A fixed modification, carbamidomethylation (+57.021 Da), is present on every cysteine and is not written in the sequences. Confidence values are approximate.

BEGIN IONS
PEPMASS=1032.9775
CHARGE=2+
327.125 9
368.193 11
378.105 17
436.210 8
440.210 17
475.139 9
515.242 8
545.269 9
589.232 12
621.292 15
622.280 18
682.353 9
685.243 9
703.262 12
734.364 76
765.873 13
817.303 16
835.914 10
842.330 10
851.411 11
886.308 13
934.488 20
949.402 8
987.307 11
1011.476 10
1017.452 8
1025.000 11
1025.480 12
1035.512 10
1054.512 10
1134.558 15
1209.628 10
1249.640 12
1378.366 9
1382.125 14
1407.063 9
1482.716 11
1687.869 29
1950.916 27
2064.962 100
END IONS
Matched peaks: 436.210: y4 | 621.292: y6 | 734.364: y7 | 934.488: y9 | 1035.512: y10 | 1687.869: y16 | 817.303: b7 | 835.914: y16-NH3++ | 685.243: b6-NH3
First choice: N(deam)M(ox)DPLNDNVTSLLNASSDK
Conf.: likely
Precursor neutral mass: 2063.940 Da

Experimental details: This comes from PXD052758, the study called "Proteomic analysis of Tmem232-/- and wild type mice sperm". organism=Mus musculus. Sample details: material: sperm from caudal epididymis; time: 8 weeks old; multiplexed genotypes: Tmem232 knockout and wild type. Digest: trypsin. The instrument was timsTOF Pro. Fragment m/z values are singly charged equivalents where a charge could be assigned, and as recorded otherwise.